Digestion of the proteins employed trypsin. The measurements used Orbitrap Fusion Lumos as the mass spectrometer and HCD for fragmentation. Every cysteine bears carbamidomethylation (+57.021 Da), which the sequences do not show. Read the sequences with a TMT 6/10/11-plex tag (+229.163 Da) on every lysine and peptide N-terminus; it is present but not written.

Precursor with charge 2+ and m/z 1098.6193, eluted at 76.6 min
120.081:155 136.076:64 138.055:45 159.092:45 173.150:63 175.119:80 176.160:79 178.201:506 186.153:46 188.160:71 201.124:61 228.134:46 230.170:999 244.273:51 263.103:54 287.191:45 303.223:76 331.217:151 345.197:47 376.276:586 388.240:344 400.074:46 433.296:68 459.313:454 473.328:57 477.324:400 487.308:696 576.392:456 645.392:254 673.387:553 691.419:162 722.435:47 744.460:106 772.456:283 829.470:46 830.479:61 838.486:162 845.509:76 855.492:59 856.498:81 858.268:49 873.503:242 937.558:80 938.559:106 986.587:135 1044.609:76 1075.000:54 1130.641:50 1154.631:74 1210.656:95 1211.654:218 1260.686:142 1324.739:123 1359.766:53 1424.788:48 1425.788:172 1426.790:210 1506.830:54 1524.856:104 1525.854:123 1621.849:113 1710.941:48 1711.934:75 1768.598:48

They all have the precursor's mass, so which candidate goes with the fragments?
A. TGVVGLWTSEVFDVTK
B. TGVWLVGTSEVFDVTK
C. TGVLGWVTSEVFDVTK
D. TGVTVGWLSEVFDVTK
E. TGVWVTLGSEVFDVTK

E, sequence TGVWVTLGSEVFDVTK.

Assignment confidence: confident
Annotation: 120.081 imm. F | 159.092 imm. W | 201.124 internal VT | 230.170 intact tag | 263.103 internal FD | 303.223 a1 | 331.217 b1 | 376.276 y1 | 388.240 b2 | 459.313 a3 | 477.324 y2 | 487.308 b3 | 576.392 y3 | 645.392 a4 | 673.387 b4 | 691.419 y4 | 744.460 a5 | 772.456 b5 | 838.486 y5 | 845.509 a6 | 855.492 b6-H2O | 873.503 b6 | 937.558 y6 | 986.587 b7 | 1130.641 b9 | 1210.656 y9 | 1424.788 y11 | 1506.830 y12-NH3